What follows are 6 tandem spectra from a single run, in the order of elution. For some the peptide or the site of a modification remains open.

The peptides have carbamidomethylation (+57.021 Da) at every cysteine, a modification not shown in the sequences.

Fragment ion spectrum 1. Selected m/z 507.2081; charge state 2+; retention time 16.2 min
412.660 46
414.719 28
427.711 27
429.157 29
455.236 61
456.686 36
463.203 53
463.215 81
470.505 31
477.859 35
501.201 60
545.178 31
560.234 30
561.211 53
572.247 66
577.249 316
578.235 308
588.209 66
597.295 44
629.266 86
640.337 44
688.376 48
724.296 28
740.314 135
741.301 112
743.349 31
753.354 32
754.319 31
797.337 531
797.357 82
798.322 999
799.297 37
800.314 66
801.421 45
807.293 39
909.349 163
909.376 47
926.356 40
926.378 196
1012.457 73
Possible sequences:
  SQ[+0.9840]GYNCQR (0.40)
  SQGYN[+0.9840]CQR (0.40)
  SQGYNCQ[+0.9840]R (0.15)
Too few site-determining ions to place the modification firmly.
Ion assignments for the leading candidate:
| m/z | ion |
|---|---|
| 463.203 | y3 |
| 577.249 | y4 |
| 740.314 | y5 |
| 797.337 | y6 |
| 909.349 | y7-NH3 |
| 926.378 | y7 |

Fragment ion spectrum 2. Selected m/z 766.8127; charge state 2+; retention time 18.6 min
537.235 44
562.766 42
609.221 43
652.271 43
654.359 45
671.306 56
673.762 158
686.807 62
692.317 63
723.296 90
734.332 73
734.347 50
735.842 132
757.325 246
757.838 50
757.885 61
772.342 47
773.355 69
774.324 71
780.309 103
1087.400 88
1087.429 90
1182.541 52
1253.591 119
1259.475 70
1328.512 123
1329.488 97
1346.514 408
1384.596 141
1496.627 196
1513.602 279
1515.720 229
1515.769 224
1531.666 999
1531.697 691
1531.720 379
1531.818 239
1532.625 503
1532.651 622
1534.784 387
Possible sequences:
  SVSGN[+0.9840]GSYQDCTEK (0.95)
Ion assignments:
| m/z | ion |
|---|---|
| 537.235 | y4 |
| 652.271 | y5 |
| 673.762 | y12^2 |
| 723.296 | y13^2 |
| 780.309 | y6 |
| 1087.429 | y9 |
| 1259.475 | y11 |
| 1328.512 | y12-H2O |
| 1329.488 | y12-NH3 |
| 1346.514 | y12 |
| 1532.625 | p |

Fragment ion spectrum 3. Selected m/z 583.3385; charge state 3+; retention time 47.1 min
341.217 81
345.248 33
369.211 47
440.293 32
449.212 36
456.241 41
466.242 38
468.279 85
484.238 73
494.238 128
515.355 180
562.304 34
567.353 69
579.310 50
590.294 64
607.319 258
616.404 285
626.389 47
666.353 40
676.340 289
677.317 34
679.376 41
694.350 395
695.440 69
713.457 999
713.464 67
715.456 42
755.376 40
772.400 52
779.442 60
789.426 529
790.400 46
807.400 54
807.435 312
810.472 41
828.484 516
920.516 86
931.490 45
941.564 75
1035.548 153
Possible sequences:
  NIQ[+0.9840]HISIIDPTGIVVK (0.65)
  N[+0.9840]IQHISIIDPTGIVVK (0.30)
Too few site-determining ions to place the modification firmly.
Ion assignments for the leading candidate:
| m/z | ion |
|---|---|
| 345.248 | y3 |
| 369.211 | internal PTGI |
| 466.242 | a4 |
| 468.279 | internal PTGIV |
| 494.238 | b4 |
| 515.355 | y5 |
| 567.353 | internal PTGIVV |
| 590.294 | b5-NH3 |
| 607.319 | b5 |
| 616.404 | y6 |
| 666.353 | a6 |
| 676.340 | b6-H2O |
| 677.317 | b6-NH3 |
| 694.350 | b6 |
| 695.440 | y7-H2O |
| 713.457 | y7 |
| 779.442 | a7 |
| 789.426 | b7-H2O |
| 790.400 | b7-NH3 |
| 807.435 | b7 |
| 810.472 | y8-H2O |
| 828.484 | y8 |
| 920.516 | b8 |
| 941.564 | y9 |
| 1035.548 | b9 |

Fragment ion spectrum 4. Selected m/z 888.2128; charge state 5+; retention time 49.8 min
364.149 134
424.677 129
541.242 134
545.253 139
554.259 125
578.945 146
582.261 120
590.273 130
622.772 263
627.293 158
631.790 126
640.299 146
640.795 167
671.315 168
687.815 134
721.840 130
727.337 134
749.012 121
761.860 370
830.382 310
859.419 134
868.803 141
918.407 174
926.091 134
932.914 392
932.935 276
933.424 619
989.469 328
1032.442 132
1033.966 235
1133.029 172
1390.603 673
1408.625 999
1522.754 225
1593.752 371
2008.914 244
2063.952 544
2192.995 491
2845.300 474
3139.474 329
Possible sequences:
  RPN[+0.9840]GYNQSNFTQIAAAYEFAQSIGDYSTNSPNHHGTPPQR (0.50)
  RPNGYNQSN[+0.9840]FTQIAAAYEFAQSIGDYSTNSPNHHGTPPQR (0.15)
  RPNGYNQ[+0.9840]SNFTQIAAAYEFAQSIGDYSTNSPNHHGTPPQR (0.10)
  RPNGYN[+0.9840]QSNFTQIAAAYEFAQSIGDYSTNSPNHHGTPPQR (0.05)
Too few site-determining ions to place the modification firmly.
Ion assignments for the leading candidate:
| m/z | ion |
|---|---|
| 364.149 | internal AYE |
| 590.273 | b10^2 |
| 631.790 | b11-H2O^2 |
| 640.795 | b11^2 |
| 671.315 | y12^2 |
| 721.840 | y13^2 |
| 918.407 | b8 |
| 932.914 | y17^2 |
| 933.424 | y17^2 iso1 |
| 989.469 | y18^2 |
| 1032.442 | b9 |
| 1390.603 | b12-H2O |
| 1408.625 | b12 |
| 2008.914 | b18-H2O |
| 2192.995 | y20 |
| 2845.300 | y26 |
| 3139.474 | y29-H2O |

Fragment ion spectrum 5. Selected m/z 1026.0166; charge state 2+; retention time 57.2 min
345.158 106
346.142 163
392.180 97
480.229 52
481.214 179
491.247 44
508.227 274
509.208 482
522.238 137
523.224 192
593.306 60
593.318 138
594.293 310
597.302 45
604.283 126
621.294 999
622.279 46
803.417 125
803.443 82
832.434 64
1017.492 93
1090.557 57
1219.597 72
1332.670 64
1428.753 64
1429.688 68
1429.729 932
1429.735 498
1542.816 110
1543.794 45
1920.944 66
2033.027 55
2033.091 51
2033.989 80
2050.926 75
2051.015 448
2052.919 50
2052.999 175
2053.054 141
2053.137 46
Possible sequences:
  MVN[+0.9840]YIPIEGMVSQ[+0.9840]NVLNK (0.30)
  MVN[+0.9840]YIPIEGMVSQN[+0.9840]VLNK (0.25)
  MVN[+0.9840]YIPIEGMVSQNVLN[+0.9840]K (0.25)
Too few site-determining ions to place the modification firmly.
Ion assignments for the leading candidate:
| m/z | ion |
|---|---|
| 346.142 | b3 |
| 392.180 | internal N[+0.9840]YI |
| 481.214 | a4 |
| 491.247 | internal VN[+0.9840]YI |
| 509.208 | b4 |
| 594.293 | a5 |
| 604.283 | b5-H2O |
| 622.279 | b5 |
| 803.417 | y7 |
| 832.434 | b7 |
| 1017.492 | p-NH3^2 |
| 1090.557 | y10 |
| 1219.597 | y11 |
| 1332.670 | y12 |
| 1429.735 | y13 |
| 1542.816 | y14 |
| 2051.015 | p |

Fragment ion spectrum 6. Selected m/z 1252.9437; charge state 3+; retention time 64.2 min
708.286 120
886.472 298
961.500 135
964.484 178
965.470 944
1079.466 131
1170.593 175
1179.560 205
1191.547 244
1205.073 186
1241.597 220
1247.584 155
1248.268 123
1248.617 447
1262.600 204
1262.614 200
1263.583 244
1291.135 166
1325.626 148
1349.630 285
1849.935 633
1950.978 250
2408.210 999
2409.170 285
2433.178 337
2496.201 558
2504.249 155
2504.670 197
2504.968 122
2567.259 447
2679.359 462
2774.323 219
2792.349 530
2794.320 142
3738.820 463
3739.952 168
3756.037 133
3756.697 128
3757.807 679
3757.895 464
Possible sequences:
  N[+0.9840]GTFEASEQILASPTSTATPVTNLFDVPSTAYNGVR (0.45)
Ion assignments:
| m/z | ion |
|---|---|
| 708.286 | b7 |
| 964.484 | y9 |
| 1191.547 | b11 |
| 1262.600 | b12 |
| 1325.626 | y12 |
| 1349.630 | b13 |
| 1849.935 | y17 |
| 1950.978 | y18 |
| 2408.210 | y23 |
| 2679.359 | y26 |

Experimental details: The sample was taken from Chryseobacterium nematophagum. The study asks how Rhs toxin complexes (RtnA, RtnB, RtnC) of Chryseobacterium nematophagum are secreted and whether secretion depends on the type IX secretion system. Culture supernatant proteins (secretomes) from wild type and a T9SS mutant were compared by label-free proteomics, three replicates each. The digesting enzyme was trypsin. Measured on timsTOF HT.